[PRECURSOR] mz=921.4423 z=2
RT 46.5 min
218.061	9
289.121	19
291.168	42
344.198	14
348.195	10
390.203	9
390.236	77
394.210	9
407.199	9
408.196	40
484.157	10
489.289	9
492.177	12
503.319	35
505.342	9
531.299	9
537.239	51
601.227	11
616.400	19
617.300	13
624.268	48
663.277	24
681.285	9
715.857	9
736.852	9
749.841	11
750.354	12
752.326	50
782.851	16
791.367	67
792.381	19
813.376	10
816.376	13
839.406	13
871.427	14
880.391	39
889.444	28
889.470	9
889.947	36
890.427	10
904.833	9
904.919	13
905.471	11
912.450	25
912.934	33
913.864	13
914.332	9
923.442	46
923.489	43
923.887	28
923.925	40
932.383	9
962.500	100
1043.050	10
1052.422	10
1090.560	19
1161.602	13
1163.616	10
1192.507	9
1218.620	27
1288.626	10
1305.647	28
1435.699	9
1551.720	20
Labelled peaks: y3 at 291.168, y4 at 390.236, y5 at 503.319, y6 at 616.400, y8 at 905.471, y9 at 962.500, y10 at 1090.560, y11 at 1161.602, y12 at 1218.620, y13 at 1305.647, y15++ at 791.367, b3 at 408.196, b4 at 537.239, b5 at 624.268, b6 at 681.285, b7 at 752.326, b8 at 880.391, b14 at 1551.720, y13-NH3 at 1288.626, y15-NH3++ at 782.851, y16-NH3++ at 839.406, b3-CH4SO at 344.198, b6-H2O at 663.277, prec-CH4SO++ at 889.444, prec-H2O++ at 912.450, prec-NH3++ at 912.934, internal GC(+57.02) at 218.061, prec-CH4SO++ isotope at 889.947
Ranked matches:
* FIM(+15.99)ESGAQGC(+57.02)EIIVSGK	99%
Mass error: +0.1 ppm
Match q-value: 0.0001
Neutral mass: 1840.870 Da

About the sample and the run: Taxon: Adineta vaga. Experimental condition: material: whole animal soluble protein extract. Protein digestion was performed with trypsin. Source instrument: timsTOF Pro.